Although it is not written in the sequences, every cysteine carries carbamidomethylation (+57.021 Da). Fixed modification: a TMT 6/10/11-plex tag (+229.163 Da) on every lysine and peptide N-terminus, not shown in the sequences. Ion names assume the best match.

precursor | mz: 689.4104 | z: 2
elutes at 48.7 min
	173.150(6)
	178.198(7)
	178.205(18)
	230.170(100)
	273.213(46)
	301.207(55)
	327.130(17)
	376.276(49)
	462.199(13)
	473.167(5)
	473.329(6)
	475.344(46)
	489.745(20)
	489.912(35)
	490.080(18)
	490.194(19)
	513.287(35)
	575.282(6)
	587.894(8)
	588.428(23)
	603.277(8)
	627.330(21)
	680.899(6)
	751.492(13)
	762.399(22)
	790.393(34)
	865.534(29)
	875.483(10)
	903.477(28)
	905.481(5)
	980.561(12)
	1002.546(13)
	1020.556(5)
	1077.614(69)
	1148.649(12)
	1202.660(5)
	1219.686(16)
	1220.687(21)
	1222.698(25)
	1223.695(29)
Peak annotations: 230.170: intact tag, 1077.614: y(7), 301.207: b(1), 376.276: y(1), 273.213: a(1), 475.344: y(2), 513.287: b(3), 790.393: b(5), 865.534: y(5), 903.477: b(6), 588.428: y(3), 762.399: a(5), 627.330: b(4), 490.194: int PDNY, 327.130: int PDN, 751.492: y(4), 1002.546: b(7), 980.561: y(6), 875.483: a(6), 603.277: int PDNYI, 680.899: precursor-NH3(2+)
Matches:
1. APDNYIVK 0.99
Mass error: -0.5 ppm
Organism: Mus musculus
Measured neutral mass: 1376.806 Da

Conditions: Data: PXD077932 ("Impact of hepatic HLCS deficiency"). Material from Mus musculus was analysed. Conditions of this sample: run type: fraction series; material: liver; genotype: Hlcs floxed; time: 24 h fasted; tmt mix: eGFP-injected control and iCre-injected Hlcs liver knockout; fraction: 4. Protein cleavage by trypsin. Acquisition details: instrument Orbitrap Fusion Lumos, fragmentation HCD.